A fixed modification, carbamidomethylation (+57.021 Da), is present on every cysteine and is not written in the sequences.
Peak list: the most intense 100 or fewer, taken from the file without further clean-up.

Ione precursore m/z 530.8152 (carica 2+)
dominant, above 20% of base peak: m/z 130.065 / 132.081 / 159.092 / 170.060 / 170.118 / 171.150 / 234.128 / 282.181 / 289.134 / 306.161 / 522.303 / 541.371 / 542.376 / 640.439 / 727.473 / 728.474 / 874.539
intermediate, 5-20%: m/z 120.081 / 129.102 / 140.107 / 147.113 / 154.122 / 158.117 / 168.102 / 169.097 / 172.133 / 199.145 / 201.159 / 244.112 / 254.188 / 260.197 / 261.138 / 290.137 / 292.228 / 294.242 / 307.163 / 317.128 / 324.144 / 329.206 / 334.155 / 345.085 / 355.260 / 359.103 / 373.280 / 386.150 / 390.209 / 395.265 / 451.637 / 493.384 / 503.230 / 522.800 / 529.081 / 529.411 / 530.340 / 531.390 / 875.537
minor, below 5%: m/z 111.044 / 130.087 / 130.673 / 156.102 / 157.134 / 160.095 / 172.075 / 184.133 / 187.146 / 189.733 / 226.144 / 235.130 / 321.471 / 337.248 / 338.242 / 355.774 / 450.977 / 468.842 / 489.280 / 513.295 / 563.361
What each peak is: y1 (147.113) | y2 (260.197) | y3 (373.280) | y5 (541.371) | y6 (640.439) | y7 (727.473) | y8 (874.539) | b2 (334.155) | y1-H2O (129.102) | y1-NH3 (130.087) | a2 (306.161) | precursor-NH3^2+ (522.303) | internal-PA (169.097) | internal-PAI (282.181) | internal-PAIL (395.265) | Imm-F (120.081) | Imm-W (159.092) | Imm-W 13C (160.095) | a2 13C (307.163) | precursor-NH3^2+ 13C (522.800) | y5 13C (542.376) | y7 13C (728.474) | y8 13C (875.537)
Rank 1: WFSVPAILK [0.99]
Molecular formula: C54H81N11O11 | Calculated mass: 1059.6117 Da | Mass error: +3.9 ppm | Cleavages seen: 7 of 8 | Source protein: Ribosyldihydronicotinamide dehydrogenase [quinone] (NQO2, P16083) | Protein's organism: Homo sapiens | Neutral mass: 1059.616 Da | Stretches of unproven order: P5-A6

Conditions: The sample was sourced from Homo sapiens. MS/MS fragmentation: HCD.